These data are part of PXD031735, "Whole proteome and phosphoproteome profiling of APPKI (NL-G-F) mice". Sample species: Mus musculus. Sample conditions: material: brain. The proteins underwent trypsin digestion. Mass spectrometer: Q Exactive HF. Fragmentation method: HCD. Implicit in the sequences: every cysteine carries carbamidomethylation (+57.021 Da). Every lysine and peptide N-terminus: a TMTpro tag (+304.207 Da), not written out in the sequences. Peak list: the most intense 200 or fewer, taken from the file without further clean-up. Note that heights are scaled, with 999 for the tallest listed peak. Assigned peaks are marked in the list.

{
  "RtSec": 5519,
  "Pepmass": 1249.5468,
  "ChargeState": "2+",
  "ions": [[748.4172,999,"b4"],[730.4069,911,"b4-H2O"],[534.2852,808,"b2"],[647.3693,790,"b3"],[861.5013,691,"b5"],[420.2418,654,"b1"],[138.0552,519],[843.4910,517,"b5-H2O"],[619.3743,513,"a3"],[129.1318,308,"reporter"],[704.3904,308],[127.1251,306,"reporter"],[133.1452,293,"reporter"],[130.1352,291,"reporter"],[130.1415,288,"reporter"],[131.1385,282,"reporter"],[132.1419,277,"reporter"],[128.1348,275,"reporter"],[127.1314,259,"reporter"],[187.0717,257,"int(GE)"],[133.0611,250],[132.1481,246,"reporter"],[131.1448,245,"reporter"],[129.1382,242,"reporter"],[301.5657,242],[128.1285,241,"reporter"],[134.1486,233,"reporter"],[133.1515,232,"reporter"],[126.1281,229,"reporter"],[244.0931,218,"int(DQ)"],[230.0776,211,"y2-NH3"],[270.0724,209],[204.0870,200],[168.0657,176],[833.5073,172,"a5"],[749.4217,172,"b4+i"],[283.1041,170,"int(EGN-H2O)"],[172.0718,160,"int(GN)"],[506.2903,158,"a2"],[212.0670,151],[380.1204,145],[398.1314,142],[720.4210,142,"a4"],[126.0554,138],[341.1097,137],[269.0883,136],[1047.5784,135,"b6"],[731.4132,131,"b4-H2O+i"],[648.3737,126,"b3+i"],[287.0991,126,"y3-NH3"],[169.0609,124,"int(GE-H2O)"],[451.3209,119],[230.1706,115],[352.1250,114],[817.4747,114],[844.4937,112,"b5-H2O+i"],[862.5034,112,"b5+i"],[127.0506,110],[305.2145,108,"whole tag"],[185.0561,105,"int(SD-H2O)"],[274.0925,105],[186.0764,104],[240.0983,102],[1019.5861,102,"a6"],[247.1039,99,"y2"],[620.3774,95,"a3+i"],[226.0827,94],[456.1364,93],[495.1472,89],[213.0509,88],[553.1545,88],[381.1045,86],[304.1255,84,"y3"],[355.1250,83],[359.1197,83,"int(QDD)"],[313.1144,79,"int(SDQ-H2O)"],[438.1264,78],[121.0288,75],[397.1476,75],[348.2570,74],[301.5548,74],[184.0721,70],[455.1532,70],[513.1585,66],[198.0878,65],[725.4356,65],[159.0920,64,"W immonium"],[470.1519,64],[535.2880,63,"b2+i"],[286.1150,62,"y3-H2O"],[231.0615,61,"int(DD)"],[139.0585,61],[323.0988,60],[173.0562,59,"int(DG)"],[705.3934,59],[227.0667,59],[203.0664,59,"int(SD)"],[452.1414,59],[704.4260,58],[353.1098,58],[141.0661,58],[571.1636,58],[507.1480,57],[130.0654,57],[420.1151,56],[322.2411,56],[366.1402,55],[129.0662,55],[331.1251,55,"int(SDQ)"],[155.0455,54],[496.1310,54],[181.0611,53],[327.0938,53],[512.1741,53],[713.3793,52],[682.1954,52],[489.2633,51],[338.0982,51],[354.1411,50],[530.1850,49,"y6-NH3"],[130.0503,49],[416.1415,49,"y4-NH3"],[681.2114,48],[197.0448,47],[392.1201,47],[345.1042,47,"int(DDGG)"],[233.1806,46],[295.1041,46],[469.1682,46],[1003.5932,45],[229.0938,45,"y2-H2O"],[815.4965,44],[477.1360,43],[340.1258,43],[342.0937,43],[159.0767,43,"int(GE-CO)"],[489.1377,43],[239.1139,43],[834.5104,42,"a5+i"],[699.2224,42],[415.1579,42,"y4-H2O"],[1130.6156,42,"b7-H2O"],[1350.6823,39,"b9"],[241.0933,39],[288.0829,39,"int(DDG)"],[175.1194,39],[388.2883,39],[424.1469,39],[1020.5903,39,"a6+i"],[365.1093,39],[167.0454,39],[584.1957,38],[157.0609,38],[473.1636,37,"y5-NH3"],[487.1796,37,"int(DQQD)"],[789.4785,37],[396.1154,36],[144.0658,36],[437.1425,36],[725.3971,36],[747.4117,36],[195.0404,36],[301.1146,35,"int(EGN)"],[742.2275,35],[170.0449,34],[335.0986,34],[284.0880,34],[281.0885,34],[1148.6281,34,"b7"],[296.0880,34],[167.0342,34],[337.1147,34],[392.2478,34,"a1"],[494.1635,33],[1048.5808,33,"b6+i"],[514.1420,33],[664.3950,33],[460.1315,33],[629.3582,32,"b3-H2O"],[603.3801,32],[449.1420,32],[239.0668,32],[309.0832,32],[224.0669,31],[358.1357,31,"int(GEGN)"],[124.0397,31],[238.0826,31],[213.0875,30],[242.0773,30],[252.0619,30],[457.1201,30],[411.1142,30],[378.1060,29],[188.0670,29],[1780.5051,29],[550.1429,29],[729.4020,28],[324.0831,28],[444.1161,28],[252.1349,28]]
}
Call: DNLTLWTSDQQDDDGGEGNN
ID confidence: 0.90
Modifications: only the fixed ones
Calculated monoisotopic mass: 2497.0802 Da
Mass error: -0.5 ppm
Explained intensity: 63%
Cleavages seen: 10 of 19
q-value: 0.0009
Taxon: Mus musculus
Stretches of unproven order: S8-D9, Q10-E17